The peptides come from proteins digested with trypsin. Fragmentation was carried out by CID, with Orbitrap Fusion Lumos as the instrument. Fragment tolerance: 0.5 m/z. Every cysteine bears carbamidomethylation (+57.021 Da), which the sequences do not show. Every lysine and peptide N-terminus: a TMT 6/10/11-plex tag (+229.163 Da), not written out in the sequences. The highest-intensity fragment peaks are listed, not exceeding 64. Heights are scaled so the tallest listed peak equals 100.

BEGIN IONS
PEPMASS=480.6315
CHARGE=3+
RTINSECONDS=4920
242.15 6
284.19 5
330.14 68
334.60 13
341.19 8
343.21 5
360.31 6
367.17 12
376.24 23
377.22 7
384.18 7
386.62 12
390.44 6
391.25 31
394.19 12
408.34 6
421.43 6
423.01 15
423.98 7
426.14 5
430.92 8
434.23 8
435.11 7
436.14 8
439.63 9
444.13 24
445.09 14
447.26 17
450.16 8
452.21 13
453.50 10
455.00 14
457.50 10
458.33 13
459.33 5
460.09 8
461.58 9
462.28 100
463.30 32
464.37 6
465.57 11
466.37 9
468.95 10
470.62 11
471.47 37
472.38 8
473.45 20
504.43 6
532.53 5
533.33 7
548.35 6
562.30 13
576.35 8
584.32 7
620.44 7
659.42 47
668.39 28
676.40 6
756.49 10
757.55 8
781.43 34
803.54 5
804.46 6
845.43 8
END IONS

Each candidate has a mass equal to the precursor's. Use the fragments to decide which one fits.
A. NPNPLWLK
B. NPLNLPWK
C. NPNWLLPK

B, i.e. NPLNLPWK. Tally of matched b and y ions: 2 for A, 9 for B and 3 for C.

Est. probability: 99%
Interpreted peaks: y3²⁺ at 330.14, y3 at 659.42, b5 at 781.43, b5²⁺ at 391.25, b4 at 668.39, y1 at 376.24, y2 at 562.30, b4²⁺ at 334.60, y4²⁺ at 386.62, b6²⁺ at 439.63, b6-H2O²⁺ at 430.92, y1 M+1 at 377.22